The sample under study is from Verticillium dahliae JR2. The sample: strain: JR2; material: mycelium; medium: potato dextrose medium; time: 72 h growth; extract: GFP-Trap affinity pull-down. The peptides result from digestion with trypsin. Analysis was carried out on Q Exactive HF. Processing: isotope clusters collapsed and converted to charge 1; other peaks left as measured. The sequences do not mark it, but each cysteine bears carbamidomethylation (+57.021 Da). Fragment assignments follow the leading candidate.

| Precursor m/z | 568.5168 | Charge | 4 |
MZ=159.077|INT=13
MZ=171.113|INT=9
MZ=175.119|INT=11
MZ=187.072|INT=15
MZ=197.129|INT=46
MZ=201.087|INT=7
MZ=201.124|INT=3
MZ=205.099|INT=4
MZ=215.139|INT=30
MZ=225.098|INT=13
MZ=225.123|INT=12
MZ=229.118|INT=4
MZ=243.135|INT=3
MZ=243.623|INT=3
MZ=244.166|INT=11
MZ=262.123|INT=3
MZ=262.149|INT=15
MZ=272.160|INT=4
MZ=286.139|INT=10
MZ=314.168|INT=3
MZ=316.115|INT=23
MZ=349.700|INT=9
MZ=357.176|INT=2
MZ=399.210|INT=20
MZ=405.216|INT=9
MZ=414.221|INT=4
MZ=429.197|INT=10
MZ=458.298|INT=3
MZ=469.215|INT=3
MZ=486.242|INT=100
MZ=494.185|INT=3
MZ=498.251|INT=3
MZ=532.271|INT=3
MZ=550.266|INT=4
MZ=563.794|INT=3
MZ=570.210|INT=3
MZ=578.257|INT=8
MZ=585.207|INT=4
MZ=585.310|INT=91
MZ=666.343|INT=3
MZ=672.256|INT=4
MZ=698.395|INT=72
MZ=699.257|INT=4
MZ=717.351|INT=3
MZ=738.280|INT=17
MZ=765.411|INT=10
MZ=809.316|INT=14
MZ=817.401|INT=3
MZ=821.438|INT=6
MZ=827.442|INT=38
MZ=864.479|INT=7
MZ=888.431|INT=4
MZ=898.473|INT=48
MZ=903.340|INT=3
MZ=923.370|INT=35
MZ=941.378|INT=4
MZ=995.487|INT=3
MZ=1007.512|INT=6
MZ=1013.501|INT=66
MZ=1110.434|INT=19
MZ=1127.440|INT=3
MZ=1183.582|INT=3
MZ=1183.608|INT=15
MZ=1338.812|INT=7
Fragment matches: {"159.077": "internal-DA-CO", "171.113": "internal-GL", "175.119": "y1", "187.072": "internal-DA", "201.087": "internal-AE", "201.124": "internal-LD-CO", "205.099": "internal-FG", "215.139": "a2", "225.098": "internal-SH", "225.123": "b2-H2O", "229.118": "internal-LD", "243.135": "b2", "243.623": "y4^2", "262.149": "y2", "286.139": "internal-GLD", "314.168": "internal-AEL", "316.115": "internal-DAE", "349.700": "y6^2", "357.176": "internal-GLDA", "399.210": "y3", "405.216": "y7-H2O^2", "414.221": "y7^2", "429.197": "internal-LDAE", "469.215": "y4-NH3", "486.242": "y4", "498.251": "y9-H2O^2", "563.794": "y10^2", "578.257": "b5-H2O", "585.310": "y5", "698.395": "y6", "738.280": "b6-H2O", "809.316": "b7-H2O", "827.442": "y7", "898.473": "y8", "923.370": "b8-H2O", "941.378": "b8", "995.487": "y9-H2O", "1013.501": "y9", "1183.608": "y11"}
Sequence: EIESHCANFGLDAELVSHSR - 0.99
PTMs: only the fixed ones
Calculated mass: 2270.0386 Da
Measured neutral mass: 2270.038 Da
Stretches of unproven order: E1-I2, E3-N8